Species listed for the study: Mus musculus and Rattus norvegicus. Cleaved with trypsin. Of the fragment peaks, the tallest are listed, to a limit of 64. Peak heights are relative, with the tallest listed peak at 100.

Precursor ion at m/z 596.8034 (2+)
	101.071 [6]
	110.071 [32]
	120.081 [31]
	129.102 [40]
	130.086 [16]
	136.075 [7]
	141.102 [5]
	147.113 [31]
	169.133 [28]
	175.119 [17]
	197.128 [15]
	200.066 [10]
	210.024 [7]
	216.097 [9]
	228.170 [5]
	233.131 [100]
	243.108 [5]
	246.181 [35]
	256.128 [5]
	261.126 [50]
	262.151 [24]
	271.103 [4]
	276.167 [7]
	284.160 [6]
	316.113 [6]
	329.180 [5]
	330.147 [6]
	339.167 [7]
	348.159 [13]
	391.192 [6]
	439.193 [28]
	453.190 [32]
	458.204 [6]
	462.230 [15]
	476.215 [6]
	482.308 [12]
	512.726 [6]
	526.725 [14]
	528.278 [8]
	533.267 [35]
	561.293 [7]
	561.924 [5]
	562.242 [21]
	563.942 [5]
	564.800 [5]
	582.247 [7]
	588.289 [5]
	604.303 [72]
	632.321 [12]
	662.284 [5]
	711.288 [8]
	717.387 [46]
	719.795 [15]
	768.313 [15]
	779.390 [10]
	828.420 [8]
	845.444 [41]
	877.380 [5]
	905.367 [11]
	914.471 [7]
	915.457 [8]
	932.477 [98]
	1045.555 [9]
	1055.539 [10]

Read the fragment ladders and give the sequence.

Given a precursor m/z of 596.8034 and a charge of 2+, the neutral mass equals 1191.592 Da.

y-ion ladder, read starting at the C-terminus, from H2O plus a proton (19.018):
y1 175.119: +156.101 = R
y2 262.151: +87.032 = S
y3 391.192: +129.041 = E
y4 462.230: +71.038 = A
y5 533.267: +71.037 = A
y6 604.303: +71.036 = A
y7 717.387: +113.084 = L/I
y8 845.444: +128.057 = Q
y9 932.477: +87.033 = S
y10 1045.555: +113.078 = L/I
From the last y ion to the intact peptide (MH+): 147.04 = M(+15.99)

b-ion series, N-terminus onward, starting at 1.007 (a proton):
b2 261.126: +260.119 = a gap consistent with L/I + M(+15.99), or P + Y
b3 348.159: +87.033 = S
b4 476.215: +128.056 = Q

The peptide assignment is M[+15.9949]LSQLAAAESR, for which the calculated mass is 1191.592 Da. The mass differences alone cannot distinguish L from I.

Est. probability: 99%
Peak labels: 101.071: Imm-Q, 175.119: y1, 197.128: b2-CH4SO, 216.097: internal-SQ, 233.131: a2, 261.126: b2, 262.151: y2, 284.160: b3-CH4SO, 329.180: internal-LSQ, 330.147: b3-H2O, 348.159: b3, 391.192: y3, 458.204: b4-H2O, 462.230: y4, 476.215: b4, 533.267: y5, 564.800: precursor-CH4SO++, 588.289: precursor-NH3++, 604.303: y6, 717.387: y7, 828.420: y8-NH3, 845.444: y8, 914.471: y9-H2O, 915.457: y9-NH3, 932.477: y9, 1045.555: y10